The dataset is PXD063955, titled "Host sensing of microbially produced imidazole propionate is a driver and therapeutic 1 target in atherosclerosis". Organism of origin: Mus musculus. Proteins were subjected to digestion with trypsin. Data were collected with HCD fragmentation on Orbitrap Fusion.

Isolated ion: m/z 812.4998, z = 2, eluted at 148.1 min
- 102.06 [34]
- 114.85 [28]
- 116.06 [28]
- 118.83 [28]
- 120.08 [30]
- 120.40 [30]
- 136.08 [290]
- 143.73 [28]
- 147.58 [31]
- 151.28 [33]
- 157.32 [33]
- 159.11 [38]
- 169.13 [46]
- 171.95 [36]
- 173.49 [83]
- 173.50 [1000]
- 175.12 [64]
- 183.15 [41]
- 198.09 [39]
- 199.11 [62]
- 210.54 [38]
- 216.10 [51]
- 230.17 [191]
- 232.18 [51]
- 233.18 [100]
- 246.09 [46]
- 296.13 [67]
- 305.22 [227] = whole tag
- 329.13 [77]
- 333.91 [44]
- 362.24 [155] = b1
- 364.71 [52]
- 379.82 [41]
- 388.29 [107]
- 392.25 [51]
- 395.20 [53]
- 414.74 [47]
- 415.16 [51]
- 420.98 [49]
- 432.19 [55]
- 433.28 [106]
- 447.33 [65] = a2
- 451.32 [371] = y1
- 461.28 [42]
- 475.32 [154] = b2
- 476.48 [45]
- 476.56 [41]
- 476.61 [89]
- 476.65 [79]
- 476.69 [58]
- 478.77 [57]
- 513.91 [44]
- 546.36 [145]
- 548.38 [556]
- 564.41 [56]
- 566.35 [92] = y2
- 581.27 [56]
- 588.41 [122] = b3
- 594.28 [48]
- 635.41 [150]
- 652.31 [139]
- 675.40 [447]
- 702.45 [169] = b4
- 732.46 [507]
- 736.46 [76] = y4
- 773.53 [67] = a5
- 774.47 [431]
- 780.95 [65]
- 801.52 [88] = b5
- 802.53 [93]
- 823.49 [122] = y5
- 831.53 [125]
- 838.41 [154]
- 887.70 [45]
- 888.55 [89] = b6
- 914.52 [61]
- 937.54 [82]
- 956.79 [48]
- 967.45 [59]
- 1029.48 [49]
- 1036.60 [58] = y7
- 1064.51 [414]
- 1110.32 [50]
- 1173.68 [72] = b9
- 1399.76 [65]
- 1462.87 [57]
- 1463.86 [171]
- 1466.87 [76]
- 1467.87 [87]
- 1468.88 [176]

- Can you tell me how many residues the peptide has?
  Peptide length = 10 residues.

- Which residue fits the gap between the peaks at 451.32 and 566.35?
  The interval measures 115.03 and matches aspartate (D), residue mass 115.03.

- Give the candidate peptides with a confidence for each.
  1. [TMTpro]-GILNVSAVDK[TMTpro], probability 99%

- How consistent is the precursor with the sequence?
  Referenced to the computed m/z of 812.4999, the error is -0.1 ppm.

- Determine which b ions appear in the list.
  b1, b2, b3, b4, b5, b6 and b9.

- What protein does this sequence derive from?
  Heat shock cognate 71 kDa protein (Hspa8, P63017), residues 484 to 493.

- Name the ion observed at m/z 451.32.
  The annotation at m/z 451.32 is y1, which stands for the last residue (K), charge 1+.